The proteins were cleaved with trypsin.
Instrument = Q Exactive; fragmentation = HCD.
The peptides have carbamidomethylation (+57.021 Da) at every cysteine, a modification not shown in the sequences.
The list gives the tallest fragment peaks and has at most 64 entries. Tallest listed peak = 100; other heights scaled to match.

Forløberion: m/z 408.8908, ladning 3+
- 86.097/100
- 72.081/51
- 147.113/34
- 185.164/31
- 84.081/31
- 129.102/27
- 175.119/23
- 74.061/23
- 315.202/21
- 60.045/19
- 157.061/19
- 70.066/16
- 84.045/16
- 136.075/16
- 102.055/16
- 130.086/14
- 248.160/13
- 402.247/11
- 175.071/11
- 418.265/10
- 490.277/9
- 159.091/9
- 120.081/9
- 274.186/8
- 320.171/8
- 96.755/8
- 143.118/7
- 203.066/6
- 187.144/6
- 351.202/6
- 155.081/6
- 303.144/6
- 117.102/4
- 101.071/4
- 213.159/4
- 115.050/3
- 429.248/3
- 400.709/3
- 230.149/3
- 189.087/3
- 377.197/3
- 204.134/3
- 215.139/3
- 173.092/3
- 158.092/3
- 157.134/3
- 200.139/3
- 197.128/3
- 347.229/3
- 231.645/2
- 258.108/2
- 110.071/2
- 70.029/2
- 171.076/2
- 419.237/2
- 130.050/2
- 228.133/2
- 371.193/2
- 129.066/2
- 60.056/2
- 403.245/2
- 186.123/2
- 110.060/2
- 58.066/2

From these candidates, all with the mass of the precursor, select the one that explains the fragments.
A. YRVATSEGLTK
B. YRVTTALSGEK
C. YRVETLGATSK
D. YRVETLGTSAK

Candidate A, YRVATSEGLTK. b and y ions matched to peaks: 7 for A, 4 for B, 4 for C and 4 for D.

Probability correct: 98%
Ion assignments: y1 = 147.113, y1^2+ = 74.061, y2 = 248.160, y4 = 418.265, b2 = 320.171, b3 = 419.237, b4 = 490.277, y1-H2O = 129.102, y1-NH3 = 130.086, y2-H2O = 230.149, b2-NH3 = 303.144, internal-AT-H2O = 155.081, internal-TS-H2O = 171.076, internal-AT = 173.092, internal-LT-CO = 187.144, internal-TS = 189.087, internal-LT-H2O = 197.128, internal-LT = 215.139, immonium S = 60.045, immonium V = 72.081, immonium E-H2O = 84.045, immonium K-NH3 = 84.081, immonium L/I = 86.097, immonium E = 102.055, immonium Y = 136.075